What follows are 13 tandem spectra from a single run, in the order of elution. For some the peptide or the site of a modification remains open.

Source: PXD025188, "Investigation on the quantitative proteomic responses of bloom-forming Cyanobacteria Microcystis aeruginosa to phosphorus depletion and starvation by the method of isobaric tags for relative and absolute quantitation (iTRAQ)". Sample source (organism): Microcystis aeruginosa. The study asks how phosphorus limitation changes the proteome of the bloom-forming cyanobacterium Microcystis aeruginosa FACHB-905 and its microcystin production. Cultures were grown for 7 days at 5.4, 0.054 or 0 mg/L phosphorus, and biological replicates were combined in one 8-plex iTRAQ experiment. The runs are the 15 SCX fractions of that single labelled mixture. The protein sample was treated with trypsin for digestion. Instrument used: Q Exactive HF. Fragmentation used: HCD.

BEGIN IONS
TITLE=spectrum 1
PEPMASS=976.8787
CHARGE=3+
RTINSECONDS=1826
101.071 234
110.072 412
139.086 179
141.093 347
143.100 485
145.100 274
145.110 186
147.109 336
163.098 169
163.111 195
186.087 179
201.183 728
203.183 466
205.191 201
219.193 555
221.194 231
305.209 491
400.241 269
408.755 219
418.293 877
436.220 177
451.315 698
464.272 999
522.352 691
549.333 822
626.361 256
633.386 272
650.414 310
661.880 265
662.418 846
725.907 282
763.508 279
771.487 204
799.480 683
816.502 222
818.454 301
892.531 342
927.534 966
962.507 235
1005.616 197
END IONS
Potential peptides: {"(itraq8)-IMIHQPLGGAQGQATDIEIQAK(itraq8) at M+1": "98%"}
Fragment matches:
ion	m/z
Q immonium	101.071
H immonium	110.072
int QG	186.087
whole tag	305.209
b4++	400.241
b1	418.293
y1	451.315
b5++	464.272
y2	522.352
b2	549.333
b9++	626.361
y3-NH3	633.386
y3	650.414
b10++	661.880
b3	662.418
b11++	725.907
a4	771.487
b4	799.480
b13++	818.454
y5	892.531
b5	927.534
y6	1005.616

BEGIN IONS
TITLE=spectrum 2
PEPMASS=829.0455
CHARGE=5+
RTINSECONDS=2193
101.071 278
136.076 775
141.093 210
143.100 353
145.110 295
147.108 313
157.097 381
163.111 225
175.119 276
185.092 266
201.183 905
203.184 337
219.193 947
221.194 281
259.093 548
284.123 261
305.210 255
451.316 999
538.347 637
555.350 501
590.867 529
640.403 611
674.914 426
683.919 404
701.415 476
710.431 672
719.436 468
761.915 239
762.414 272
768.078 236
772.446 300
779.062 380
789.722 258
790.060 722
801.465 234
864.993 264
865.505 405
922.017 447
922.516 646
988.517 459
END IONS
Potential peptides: {"(itraq8)-K(itraq8)C(cam)LVAVSAYGANPSPEGLESAQQALSEAYSK(itraq8) at M+3": "85%", "other": "15%"}
Fragment matches:
ion	m/z
Q immonium	101.071
Y immonium	136.076
int PS-CO	157.097
int PS	185.092
int PEG	284.123
whole tag	305.210
y1	451.316
y2	538.347
b4++	555.350
b5++	590.867
b6++	640.403
b7-H2O++	674.914
b7++	683.919
y3	701.415
b8-H2O++	710.431
b8++	719.436
y4	772.446
b11++	864.993
b12++	922.017
b12++ M+1	922.516
y6	988.517

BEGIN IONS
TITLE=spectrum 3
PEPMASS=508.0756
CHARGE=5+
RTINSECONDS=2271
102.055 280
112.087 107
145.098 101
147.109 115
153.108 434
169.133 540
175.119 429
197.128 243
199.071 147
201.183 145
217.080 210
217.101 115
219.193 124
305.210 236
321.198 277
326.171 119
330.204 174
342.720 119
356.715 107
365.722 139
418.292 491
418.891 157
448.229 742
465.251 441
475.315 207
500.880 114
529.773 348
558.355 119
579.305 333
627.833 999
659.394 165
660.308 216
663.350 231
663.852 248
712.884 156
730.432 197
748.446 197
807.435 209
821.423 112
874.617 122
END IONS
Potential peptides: {"(itraq8)-LGTTAFSEVAPVELRPDWSR at M+1": "99%"}
Fragment matches:
ion	m/z
E immonium	102.055
R-NH3 immonium	112.087
int PV-CO	169.133
y1	175.119
int PV	197.128
int SE-H2O	199.071
int SE	217.080
whole tag	305.210
int PVE	326.171
b1	418.292
y10+++	418.891
y3	448.229
y7++	465.251
b2	475.315
y8++	529.773
b3-H2O	558.355
y9++	579.305
y10++	627.833
b4-H2O	659.394
y5	660.308
y11++	663.350
y11++ M+1	663.852
y12++	712.884
b5-H2O	730.432
b5	748.446

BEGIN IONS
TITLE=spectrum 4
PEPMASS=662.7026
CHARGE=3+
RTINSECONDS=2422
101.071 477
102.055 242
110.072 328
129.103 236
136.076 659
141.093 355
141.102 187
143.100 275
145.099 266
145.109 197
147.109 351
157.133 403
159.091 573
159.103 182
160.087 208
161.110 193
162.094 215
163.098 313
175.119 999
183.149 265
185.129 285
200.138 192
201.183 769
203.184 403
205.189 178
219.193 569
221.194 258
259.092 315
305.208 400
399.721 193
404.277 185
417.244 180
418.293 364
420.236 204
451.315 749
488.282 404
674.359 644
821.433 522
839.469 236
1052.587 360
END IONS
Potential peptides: {"LAQTRPTAVNLFWAIER": "99%"}
Fragment matches:
ion	m/z
Q immonium	101.071
E immonium	102.055
a2	157.133
W immonium	159.091
y1	175.119
b2	185.129
y3	417.244
b8++	420.236
y4	488.282
y5	674.359
y6	821.433
b8	839.469
b10	1052.587

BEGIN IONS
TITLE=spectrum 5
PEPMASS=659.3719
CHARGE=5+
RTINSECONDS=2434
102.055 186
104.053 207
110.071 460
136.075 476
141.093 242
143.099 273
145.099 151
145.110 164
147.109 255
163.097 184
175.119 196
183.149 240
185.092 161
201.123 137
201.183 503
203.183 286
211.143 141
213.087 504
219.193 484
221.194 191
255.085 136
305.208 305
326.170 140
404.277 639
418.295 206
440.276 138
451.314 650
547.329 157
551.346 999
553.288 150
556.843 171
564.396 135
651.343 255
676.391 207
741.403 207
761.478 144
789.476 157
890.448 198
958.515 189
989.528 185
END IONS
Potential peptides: {"(itraq8)-VFPLPDLGTLPMTEYTVGGDK(itraq8)K(itraq8) at M+2": "60%", "other": "40%"}
Fragment matches:
ion	m/z
E immonium	102.055
M immonium	104.053
Y immonium	136.075
whole tag	305.208
int LPD	326.170
b1	404.277
y1	451.314
b2	551.346
y5++	556.843
b4	761.478
y12-H2O++	958.515

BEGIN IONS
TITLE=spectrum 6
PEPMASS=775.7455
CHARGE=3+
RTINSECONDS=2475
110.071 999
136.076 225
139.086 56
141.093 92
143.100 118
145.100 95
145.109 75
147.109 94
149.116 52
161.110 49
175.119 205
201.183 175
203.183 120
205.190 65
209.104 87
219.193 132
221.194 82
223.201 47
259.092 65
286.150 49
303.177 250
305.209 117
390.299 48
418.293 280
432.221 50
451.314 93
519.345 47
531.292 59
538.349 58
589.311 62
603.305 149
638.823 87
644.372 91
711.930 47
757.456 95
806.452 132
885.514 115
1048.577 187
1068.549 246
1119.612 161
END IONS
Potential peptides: {"(itraq8)-ITTADFN(deam)HAYQLLVEQR at M+1": "90%"}
Fragment matches:
ion	m/z
H immonium	110.071
Y immonium	136.076
y1	175.119
int HA	209.104
y2-NH3	286.150
y2	303.177
a1	390.299
b1	418.293
y3	432.221
b2	519.345
y4	531.292
b8++	603.305
b9++	638.823
y5	644.372
y6	757.456
b5	806.452
y7	885.514
y8	1048.577
b7	1068.549
y9	1119.612

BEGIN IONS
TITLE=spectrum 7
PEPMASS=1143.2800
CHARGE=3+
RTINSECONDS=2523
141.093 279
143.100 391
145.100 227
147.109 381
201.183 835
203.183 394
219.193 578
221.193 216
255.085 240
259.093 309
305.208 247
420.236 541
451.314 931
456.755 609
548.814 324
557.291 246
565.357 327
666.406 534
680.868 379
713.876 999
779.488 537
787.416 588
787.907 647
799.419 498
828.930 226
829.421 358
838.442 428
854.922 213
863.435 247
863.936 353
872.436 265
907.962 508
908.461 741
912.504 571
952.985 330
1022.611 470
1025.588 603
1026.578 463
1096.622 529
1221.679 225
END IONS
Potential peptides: {"(itraq8)-DHLELIASENFTSAAVMAAQGSVLTNK(itraq8) at M+2": "95%"}
Fragment matches:
ion	m/z
b1	420.236
y1	451.314
b5++	456.755
b7++	548.814
b2	557.291
y2	565.357
y3	666.406
b10++	713.876
y4	779.488
b11++	787.416
b4	799.419
b12-H2O++	828.930
b12-NH3++	829.421
b13-H2O++	872.436
b14-H2O++	907.962
b14-NH3++	908.461
b5	912.504
y7	1022.611
b6	1025.588
b7	1096.622

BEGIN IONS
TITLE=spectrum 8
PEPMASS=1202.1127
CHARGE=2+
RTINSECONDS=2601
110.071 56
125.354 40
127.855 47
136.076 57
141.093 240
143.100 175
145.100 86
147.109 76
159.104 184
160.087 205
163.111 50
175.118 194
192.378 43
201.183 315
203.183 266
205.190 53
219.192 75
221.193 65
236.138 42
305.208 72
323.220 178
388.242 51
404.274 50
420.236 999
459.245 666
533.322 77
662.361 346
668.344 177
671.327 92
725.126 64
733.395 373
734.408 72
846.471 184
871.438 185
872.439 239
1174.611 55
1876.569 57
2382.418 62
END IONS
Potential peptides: {"(itraq8)-DLEAIVNDEIDTVPDHFR at M+1": "99%"}
Fragment matches:
ion	m/z
H immonium	110.071
y1	175.118
b1	420.236
y3	459.245
b2	533.322
b3	662.361
y5	671.327
b4	733.395
b5	846.471
y7	871.438
y7 M+1	872.439
b8	1174.611

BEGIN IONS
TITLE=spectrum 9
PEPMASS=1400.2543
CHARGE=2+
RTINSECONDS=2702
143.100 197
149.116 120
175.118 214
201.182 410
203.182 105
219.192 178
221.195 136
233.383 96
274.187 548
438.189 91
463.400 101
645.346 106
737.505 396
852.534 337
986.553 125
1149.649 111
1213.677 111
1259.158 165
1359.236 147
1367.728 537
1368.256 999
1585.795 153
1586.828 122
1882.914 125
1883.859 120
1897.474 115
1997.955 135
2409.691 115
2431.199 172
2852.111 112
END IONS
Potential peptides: {"(itraq8)-K(itraq8)DM(ox)VDDEELLELVELEVR at M+1": "90%"}
Fragment matches:
ion	m/z
y1	175.118
y2	274.187
y5	645.346
b1	737.505
b2	852.534
y8	986.553
b5	1213.677

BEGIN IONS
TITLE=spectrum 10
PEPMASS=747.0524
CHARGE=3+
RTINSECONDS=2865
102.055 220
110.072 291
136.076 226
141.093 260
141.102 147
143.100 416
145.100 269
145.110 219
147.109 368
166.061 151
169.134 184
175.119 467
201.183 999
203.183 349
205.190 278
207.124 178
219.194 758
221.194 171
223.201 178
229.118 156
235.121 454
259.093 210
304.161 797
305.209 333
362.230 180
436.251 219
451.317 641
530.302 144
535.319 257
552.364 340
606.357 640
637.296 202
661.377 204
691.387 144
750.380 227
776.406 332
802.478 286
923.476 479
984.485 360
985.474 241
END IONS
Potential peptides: {"(itraq8)-GLGEN(deam)FFALPHLFADER at M+1": "70%", "other": "30%"}
Fragment matches:
ion	m/z
E immonium	102.055
H immonium	110.072
y1	175.119
y2	304.161
b1	362.230
y5	637.296
b4	661.377
y6	750.380
b5	776.406
b6	923.476
y8	984.485

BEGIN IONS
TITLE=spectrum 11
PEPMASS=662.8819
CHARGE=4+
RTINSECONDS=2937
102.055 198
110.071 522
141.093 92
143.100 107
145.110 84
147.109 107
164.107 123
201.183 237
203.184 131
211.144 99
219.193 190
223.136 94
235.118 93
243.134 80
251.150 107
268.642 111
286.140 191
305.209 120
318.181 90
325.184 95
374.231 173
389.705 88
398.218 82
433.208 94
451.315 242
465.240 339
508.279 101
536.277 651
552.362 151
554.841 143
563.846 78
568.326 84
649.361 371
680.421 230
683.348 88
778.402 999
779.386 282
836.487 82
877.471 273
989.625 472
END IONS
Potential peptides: {"(itraq8)-C(cam)ALEVVDGLFLHPLVGATK(itraq8) at M+1": "99%"}
Fragment matches:
ion	m/z
E immonium	102.055
H immonium	110.071
int PL	211.144
int HP	235.118
int LE	243.134
int LH	251.150
int DGL	286.140
whole tag	305.209
int GLF	318.181
int FLH	398.218
int DGLF	433.208
y1	451.315
b1	465.240
a2	508.279
b2	536.277
y2	552.362
y8-H2O++	554.841
y8++	563.846
b3	649.361
y4	680.421
b4	778.402
y13++	836.487
b5	877.471
y7	989.625

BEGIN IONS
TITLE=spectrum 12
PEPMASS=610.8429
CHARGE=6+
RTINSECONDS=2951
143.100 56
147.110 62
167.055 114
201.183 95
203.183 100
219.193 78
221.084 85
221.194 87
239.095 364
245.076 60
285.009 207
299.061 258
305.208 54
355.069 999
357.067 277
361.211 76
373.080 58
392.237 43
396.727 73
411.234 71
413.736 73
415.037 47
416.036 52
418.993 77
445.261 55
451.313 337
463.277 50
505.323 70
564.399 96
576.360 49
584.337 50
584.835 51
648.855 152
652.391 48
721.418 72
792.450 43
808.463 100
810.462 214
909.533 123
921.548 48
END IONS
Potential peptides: unidentified

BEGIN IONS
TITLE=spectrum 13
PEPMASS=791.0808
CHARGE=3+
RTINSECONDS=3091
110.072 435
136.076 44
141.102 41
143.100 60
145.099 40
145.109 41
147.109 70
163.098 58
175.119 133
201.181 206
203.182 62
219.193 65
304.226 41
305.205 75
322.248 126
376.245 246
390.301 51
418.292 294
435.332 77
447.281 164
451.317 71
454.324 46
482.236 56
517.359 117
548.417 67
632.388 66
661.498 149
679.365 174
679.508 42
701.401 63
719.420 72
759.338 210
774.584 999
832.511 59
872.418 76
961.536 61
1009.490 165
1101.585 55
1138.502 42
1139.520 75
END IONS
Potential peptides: {"(itraq8)-IVDSLESAIEHINYYGSR at M+1": "99%"}
Fragment matches:
ion	m/z
H immonium	110.072
Y immonium	136.076
y1	175.119
a1	390.301
b1	418.292
y4	482.236
b2	517.359
b3	632.388
b4-H2O	701.401
b4	719.420
y6	759.338
b5	832.511
y7	872.418
b6	961.536
y8	1009.490
b8-H2O	1101.585
y9	1138.502